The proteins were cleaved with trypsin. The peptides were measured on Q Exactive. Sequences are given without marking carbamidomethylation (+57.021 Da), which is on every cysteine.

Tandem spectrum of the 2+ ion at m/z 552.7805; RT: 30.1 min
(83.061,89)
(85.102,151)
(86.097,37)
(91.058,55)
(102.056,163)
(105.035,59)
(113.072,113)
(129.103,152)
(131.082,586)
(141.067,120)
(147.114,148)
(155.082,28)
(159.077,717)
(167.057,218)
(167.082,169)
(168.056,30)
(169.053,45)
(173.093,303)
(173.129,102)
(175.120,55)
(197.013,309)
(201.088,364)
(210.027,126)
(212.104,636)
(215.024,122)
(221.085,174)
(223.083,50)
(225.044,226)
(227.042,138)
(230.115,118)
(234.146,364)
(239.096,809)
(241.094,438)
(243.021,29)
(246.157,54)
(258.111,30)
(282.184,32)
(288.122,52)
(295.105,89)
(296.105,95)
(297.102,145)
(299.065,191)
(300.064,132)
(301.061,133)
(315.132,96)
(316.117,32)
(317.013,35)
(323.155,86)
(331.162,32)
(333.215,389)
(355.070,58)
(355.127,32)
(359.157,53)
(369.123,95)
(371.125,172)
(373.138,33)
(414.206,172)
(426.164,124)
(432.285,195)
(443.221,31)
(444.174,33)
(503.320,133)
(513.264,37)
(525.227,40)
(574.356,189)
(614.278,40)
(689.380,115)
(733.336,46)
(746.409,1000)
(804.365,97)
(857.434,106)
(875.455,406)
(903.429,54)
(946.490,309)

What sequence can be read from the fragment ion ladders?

Precursor at m/z 552.7805 and 2+, hence neutral mass 1103.546 Da.

y fragments, read from the C-terminus, starting with one water and one proton (19.018):
y1 147.114: +128.096 = K
y2 234.146: +87.032 = S
y3 333.215: +99.069 = V
y4 432.285: +99.070 = V
y5 503.320: +71.035 = A
y6 574.356: +71.036 = A
y7 689.380: +115.024 = D
y8 746.409: +57.029 = G
y9 875.455: +129.046 = E
y10 946.490: +71.035 = A
What is left from the last y ion to MH+: 158.06 = a gap consistent with A + S, or G + T

b ladder from the N-terminus, baseline proton = 1.007:
b2 159.077: +158.070 = a gap consistent with A + S, or G + T
b3 230.115: +71.038 = A
b4 359.157: +129.042 = E

Together the steps give {158.070}AEGDAAVVSK, with each open stretch written as its mass.

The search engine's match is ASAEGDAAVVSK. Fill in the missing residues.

Gap 158.070 -> AS (158.069)
Its calculated mass is 1103.546 Da, and the precursor gives 1103.546.

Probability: 0.99
Peak identities: 147.11 [y1 +K], 234.15 [y2 +S], 333.22 [y3 +V], 432.29 [y4 +V], 503.32 [y5 +A], 574.36 [y6 +A], 689.38 [y7 +D], 746.41 [y8 +G], 875.46 [y9 +E], 946.49 [y10 +A], 159.08 [b2 +AS], 230.12 [b3 +A], 359.16 [b4 +E], 129.10 [y1-H2O], 857.43 [y9-H2O], 141.07 [b2-H2O], 212.10 [b3-H2O], 131.08 [a2], 331.16 [a4], 173.09 [AE-CO internal], 201.09 [AE internal], 258.11 [AEG internal], 288.12 [SAE internal], 315.13 [GDAA internal], 373.14 [AEGD internal], 102.06 [immonium E]